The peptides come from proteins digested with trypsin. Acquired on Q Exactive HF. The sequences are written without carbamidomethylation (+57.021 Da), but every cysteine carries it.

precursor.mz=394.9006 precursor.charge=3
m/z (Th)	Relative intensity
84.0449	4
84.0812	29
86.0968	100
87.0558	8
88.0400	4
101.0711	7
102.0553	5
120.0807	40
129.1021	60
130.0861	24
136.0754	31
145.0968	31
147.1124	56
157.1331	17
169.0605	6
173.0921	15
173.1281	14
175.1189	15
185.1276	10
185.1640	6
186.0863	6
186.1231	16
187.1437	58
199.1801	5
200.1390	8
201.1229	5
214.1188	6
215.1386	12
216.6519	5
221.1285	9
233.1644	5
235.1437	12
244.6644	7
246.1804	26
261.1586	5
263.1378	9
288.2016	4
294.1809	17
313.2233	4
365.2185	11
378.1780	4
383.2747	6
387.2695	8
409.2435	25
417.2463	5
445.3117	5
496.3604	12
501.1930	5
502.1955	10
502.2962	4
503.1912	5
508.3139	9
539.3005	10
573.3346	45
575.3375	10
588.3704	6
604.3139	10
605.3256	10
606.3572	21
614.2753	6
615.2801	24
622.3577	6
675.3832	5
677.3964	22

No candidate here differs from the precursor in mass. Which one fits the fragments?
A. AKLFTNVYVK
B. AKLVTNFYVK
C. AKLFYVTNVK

Which one? A, AKLFTNVYVK. Matches among the b and y ions: 8 for A, 5 for B and 4 for C.

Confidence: high, 99%
Ion assignments:
ion	m/z
imm. K-NH3	84.0812
imm. L/I	86.0968
imm. N	87.0558
imm. F	120.0807
y1-H2O	129.1021
y1-NH3	130.0861
imm. Y	136.0754
y1	147.1124
b2	200.1390
y2	246.1804
b3	313.2233
y3	409.2435
y4	508.3139
y5-NH3	605.3256
y5	622.3577
b6	675.3832